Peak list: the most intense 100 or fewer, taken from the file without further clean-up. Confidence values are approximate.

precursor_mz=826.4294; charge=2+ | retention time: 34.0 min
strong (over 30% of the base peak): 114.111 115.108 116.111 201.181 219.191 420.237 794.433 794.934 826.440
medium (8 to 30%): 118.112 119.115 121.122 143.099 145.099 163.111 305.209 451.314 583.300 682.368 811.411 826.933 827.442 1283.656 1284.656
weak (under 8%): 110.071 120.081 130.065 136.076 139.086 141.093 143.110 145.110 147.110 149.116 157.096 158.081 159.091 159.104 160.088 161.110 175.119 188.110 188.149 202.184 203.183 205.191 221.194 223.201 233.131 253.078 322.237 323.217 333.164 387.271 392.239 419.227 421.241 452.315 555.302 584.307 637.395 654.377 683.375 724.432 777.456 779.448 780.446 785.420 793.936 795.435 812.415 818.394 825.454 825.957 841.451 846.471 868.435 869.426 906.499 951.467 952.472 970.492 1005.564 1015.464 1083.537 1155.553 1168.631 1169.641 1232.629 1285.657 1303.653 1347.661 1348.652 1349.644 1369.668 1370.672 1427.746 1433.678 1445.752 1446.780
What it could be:
1. (+304.21)-DYVEGM(+15.99)WK(+304.21) | almost certain
Modified residues: an iTRAQ 8-plex tag on the N-terminus, oxidation on M6 and an iTRAQ 8-plex tag on K8
Molecular formula: C61[13C]14H114N16[15N]2O21S
Error: -5.7 ppm
Intensity explained: 59%
Bonds covered: 7 of 7
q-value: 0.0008
Precursor neutral mass: 1650.844 Da
Fragment matches: 451.314 -> y1; 637.395 -> y2; 841.451 -> y4; 970.492 -> y5; 1232.629 -> y7; 420.237 -> b1; 583.300 -> b2; 682.368 -> b3; 811.411 -> b4; 868.435 -> b5; 1015.464 -> b6; 777.456 -> y4-CH4SO; 906.499 -> y5-CH4SO; 1005.564 -> y6-CH4SO; 1168.631 -> y7-CH4SO; 951.467 -> b6-CH4SO; 392.239 -> a1; 555.302 -> a2; 654.377 -> a3; 794.433 -> precursor-CH4SO 2+; 136.076 -> imm. Y; 159.091 -> imm. W; 305.209 -> whole tag; 114.111 -> tag reporter; 115.108 -> tag reporter; 116.111 -> tag reporter; 118.112 -> tag reporter; 119.115 -> tag reporter; 121.122 -> tag reporter; 421.241 -> b1 isotope; 452.315 -> y1 isotope; 584.307 -> b2 isotope; 683.375 -> b3 isotope; 794.934 -> precursor-CH4SO 2+ isotope; 795.435 -> precursor-CH4SO 2+ 2nd isotope; 812.415 -> b4 isotope; 952.472 -> b6-CH4SO isotope; 1169.641 -> y7-CH4SO isotope

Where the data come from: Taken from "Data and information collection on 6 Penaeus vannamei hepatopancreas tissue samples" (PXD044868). Origin (species): Penaeus vannamei. Recorded for this sample: material: hepatopancreas; treatment: white spot syndrome virus infection; time: 12 h post infection. The peptides result from digestion with trypsin. Run on Q Exactive HF.